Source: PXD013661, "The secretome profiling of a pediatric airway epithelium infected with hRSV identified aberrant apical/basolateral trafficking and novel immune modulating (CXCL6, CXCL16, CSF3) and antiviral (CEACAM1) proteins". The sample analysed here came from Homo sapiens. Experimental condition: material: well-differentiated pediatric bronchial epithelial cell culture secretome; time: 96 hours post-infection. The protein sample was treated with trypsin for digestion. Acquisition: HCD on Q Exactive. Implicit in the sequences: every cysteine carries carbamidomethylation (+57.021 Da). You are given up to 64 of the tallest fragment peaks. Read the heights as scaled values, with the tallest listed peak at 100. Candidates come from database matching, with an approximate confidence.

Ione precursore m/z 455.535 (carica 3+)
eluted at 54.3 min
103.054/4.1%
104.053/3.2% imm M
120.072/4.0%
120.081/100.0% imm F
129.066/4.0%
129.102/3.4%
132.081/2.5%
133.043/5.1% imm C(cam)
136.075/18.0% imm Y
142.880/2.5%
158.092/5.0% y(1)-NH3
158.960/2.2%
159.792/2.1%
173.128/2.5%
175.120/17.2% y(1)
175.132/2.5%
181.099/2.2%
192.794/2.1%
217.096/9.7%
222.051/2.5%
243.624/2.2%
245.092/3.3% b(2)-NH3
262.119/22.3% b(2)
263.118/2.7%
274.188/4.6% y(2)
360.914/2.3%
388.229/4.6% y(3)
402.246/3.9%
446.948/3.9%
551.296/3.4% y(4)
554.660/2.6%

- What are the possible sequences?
  FNMCFNYNVR
Est. probability: 99%

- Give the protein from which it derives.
  Mucin-5B (MUC5B, Q9HC84), residues 1866 to 1875.

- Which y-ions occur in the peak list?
  y1, y2, y3 and y4.

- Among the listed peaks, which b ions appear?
  b2.